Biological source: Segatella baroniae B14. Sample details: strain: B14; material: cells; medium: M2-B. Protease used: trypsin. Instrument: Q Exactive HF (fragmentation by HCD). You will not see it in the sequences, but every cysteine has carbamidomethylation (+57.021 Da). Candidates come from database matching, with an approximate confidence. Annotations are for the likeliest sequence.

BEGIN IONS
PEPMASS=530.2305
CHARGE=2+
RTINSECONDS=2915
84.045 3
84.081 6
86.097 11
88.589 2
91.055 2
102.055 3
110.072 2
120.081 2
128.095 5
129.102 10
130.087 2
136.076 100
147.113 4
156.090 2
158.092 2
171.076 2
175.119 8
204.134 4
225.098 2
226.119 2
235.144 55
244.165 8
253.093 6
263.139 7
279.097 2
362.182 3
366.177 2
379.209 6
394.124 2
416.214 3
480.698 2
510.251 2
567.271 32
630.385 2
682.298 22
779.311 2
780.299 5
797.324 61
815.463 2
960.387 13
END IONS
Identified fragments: 175.119 y1, 379.209 y3, 510.251 y4, 567.271 y5, 682.298 y6, 797.324 y7, 960.387 y8, 480.698 y8++, 263.139 b2, 158.092 y1-NH3, 362.182 y3-NH3, 779.311 y7-H2O, 780.299 y7-NH3, 235.144 a2, 279.097 YD internal, 394.124 YDD internal, 120.081 immonium F, 136.076 immonium Y
Best candidate: VYDDGMGFR 0.99
Modified residues: none
Elemental formula: C46H66N12O15S
Calculated monoisotopic mass: 1058.4491 Da
Matched intensity: 79%
Species: Segatella baroniae
Residues the ladder does not order: G7-F8